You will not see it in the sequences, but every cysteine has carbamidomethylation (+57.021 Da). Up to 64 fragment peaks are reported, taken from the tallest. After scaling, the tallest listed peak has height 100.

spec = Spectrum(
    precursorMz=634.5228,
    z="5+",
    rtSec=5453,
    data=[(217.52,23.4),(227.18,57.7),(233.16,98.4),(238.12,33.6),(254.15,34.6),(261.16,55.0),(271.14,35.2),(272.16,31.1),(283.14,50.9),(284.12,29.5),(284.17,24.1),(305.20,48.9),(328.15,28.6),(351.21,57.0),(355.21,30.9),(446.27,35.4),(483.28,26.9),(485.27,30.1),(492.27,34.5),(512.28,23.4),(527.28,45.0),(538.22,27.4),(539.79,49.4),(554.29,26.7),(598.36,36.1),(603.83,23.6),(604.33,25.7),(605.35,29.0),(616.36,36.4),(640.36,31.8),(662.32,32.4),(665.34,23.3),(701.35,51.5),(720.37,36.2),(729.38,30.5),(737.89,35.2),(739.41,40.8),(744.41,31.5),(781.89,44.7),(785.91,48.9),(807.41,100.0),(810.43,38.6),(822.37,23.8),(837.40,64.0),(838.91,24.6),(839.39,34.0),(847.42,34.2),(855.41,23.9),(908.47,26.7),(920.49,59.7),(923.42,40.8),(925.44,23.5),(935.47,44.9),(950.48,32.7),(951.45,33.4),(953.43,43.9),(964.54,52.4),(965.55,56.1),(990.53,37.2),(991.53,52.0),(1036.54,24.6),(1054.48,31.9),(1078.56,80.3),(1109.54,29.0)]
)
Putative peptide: KVADALT[+27.9949]NAVAHVDDM[+15.9949]PNALSALSDLHAHK 25%
Precursor neutral mass: 3167.578 Da
Peak identities: 284.17 [y2], 355.21 [y3], 492.27 [y4], 605.35 [y5], 720.37 [y6], 807.41 [y7], 920.49 [y8], 991.53 [y9], 1078.56 [y10], 539.79 [y10++], 485.27 [b5], 598.36 [b6], 855.41 [b25+++], 238.12 [y4-NH3++], 839.39 [b16-H2O++], 254.15 [int. ALS-H2O], 272.16 [int. ALS], 283.14 [int. PNA], 554.29 [int. PNALSA]

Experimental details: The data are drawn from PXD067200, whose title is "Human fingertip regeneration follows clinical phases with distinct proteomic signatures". Species sampled: Homo sapiens. Conditions of this sample: material: wound fluid; clinical group: fingertip amputation wound; treatment: silicone finger cap. The protease used was trypsin. Analysis was carried out on Q Exactive HF.